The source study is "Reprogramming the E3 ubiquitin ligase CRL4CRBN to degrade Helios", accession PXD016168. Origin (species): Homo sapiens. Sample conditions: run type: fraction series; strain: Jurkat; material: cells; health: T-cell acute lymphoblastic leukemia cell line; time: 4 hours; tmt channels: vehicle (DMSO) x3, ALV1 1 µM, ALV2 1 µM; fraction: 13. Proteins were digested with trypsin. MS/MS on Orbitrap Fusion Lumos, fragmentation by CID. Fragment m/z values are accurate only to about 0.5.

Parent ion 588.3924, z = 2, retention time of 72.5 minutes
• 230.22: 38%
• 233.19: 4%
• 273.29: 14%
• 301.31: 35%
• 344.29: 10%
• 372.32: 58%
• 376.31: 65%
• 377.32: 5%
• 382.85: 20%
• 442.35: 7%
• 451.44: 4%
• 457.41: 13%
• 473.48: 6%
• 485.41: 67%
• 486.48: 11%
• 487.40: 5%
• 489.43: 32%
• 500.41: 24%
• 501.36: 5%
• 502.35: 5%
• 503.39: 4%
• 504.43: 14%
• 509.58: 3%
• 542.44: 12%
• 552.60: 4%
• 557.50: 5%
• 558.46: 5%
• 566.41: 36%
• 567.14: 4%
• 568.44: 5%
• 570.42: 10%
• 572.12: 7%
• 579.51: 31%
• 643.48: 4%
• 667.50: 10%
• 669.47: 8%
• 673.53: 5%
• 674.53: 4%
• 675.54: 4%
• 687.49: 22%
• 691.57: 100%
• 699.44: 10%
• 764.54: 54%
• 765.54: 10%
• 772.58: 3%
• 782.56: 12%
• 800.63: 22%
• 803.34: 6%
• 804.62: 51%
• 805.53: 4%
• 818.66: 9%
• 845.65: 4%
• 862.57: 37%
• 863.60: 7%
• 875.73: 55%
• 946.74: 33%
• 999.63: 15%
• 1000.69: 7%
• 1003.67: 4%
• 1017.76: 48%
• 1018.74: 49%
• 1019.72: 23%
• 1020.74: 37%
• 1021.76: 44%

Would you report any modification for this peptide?
Yes, it has a TMT 6/10/11-plex tag on the N-terminus and a TMT 6/10/11-plex tag on K7.

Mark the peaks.
y(1) (376.31), y(2) (489.43), y(4) (691.57), y(5) (804.62), y(6) (875.73), b(1) (301.31), b(2) (372.32), b(3) (485.41), b(5) (687.49), b(6) (800.63), y(4)-H2O (673.53), b(4)-H2O (568.44), b(5)-H2O (669.47), b(6)-H2O (782.56), a(1) (273.29), a(2) (344.29), a(3) (457.41), a(4) (558.46), a(6) (772.58), prec-H2O^2 (579.51), y(1) isotope (377.32), b(3) isotope (486.48), y(5) isotope (805.53)

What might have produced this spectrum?
(tmt)-AAITTLK(tmt) (strong, 95%)

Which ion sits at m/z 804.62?
Assignment for m/z 804.62: y(5), i.e. the last 5 residues (ITTLK), charge 1+.

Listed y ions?
y1, y2, y4, y5 and y6.